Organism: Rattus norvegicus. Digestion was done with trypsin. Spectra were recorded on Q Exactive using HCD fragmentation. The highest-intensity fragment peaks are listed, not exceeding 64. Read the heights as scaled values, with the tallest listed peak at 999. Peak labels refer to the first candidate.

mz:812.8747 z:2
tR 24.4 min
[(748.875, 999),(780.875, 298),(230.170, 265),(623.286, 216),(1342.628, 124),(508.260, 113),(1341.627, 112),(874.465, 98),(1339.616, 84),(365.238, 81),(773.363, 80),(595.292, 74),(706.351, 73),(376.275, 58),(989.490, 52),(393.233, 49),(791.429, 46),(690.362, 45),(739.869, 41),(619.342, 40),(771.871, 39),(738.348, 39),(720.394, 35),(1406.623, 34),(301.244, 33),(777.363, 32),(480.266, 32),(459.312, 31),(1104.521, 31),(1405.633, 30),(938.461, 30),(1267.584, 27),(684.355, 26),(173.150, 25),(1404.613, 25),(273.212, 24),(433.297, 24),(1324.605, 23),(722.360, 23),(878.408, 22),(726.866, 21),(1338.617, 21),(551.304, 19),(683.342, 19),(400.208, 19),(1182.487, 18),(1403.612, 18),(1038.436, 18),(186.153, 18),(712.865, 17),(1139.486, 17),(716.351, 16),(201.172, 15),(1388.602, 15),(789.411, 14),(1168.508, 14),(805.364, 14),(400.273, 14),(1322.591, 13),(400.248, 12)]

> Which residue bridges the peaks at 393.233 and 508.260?
A residue mass of 115.027, that of aspartate (D), matches the observed gap of 115.027.

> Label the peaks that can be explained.
376.275: y1+ +K(+229.16) | 683.342: y3+ +C(+57.02)M(+15.99) | 393.233: b1+ +(+229.16)-Y | 508.260: b2+ +D | 623.286: b3+ +D | 459.312: y2-CH4SO+ | 619.342: y3-CH4SO+ | 720.394: y4-CH4SO+ | 791.429: y5-CH4SO+ | 938.461: y6-CH4SO+ | 1168.508: y8-CH4SO+ | 777.363: b5-CH4SO+ | 878.408: b6-CH4SO+ | 1038.436: b7-CH4SO+ | 365.238: a1+ | 480.266: a2+ | 595.292: a3+ | 780.875: precursor-CH4SO++ | 230.170: tag ion

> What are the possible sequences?
#1 (+229.16)-YDDM(+15.99)ATC(+57.02)M(+15.99)K(+229.16) 99%

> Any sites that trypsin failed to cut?
No site was missed.

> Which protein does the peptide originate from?
14-3-3 protein theta (Ywhaq, P68255), residues 19 to 27; number of other genes with the same peptide: 1.

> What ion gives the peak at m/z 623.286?
The peak at m/z 623.286 is the ion b3+, which here means the first 3 residues (YDD), charge 1+.

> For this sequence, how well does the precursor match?
The error is 0.0 ppm, given a calculated m/z of 812.8747.